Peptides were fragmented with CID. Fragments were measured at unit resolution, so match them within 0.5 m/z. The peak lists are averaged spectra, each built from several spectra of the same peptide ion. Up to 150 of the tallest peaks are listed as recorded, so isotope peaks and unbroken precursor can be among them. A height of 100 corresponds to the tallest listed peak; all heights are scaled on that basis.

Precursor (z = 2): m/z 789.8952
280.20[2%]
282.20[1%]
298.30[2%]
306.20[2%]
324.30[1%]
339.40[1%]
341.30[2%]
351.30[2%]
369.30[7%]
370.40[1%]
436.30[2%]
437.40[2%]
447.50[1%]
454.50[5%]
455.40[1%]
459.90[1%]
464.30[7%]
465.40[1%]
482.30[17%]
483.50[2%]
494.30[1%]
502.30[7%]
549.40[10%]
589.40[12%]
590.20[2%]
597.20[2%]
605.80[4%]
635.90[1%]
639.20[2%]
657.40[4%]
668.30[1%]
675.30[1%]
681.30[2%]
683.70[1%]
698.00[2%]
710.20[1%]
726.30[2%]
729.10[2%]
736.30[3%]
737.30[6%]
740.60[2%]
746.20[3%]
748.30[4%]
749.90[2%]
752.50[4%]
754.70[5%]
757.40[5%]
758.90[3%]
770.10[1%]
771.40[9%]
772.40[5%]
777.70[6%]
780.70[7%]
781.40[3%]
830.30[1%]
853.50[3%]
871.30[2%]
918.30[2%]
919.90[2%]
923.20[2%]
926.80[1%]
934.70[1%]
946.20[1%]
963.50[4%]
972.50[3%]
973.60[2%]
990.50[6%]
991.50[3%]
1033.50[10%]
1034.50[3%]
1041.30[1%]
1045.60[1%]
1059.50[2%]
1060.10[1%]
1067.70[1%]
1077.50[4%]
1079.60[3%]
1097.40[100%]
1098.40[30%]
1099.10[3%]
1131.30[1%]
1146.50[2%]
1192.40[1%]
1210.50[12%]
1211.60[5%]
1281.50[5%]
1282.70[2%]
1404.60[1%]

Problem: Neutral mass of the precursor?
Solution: It is 1577.776 Da, since (m/z − 1.00728) × 2 gives that value.

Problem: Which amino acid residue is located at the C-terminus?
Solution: Arginine, i.e. R.

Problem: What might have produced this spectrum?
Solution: SPLALPM[+15.9949]TYSPTER
Probability correct: 99%
Runners-up: none found

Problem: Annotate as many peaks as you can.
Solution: b3-H2O 280.20, b3 298.30, a4 341.30, b4 369.30, b4 M+1 370.40, b5-H2O 464.30, b5-H2O M+1 465.40, b5 482.30, y4 502.30, y9++ 549.40, y5 589.40, y10++ 605.80, y12++ 698.00, b7 726.30, y6 752.50, y7 853.50, b9-H2O 972.50, b9-H2O M+1 973.60, b9 990.50, b9 M+1 991.50, b10 1077.50, y9-H2O 1079.60, y9 1097.40, y9 M+1 1098.40, y10 1210.50, y10 M+1 1211.60, y11 1281.50, y11 M+1 1282.70

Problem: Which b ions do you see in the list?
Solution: b3, b4, b5, b7, b9 and b10.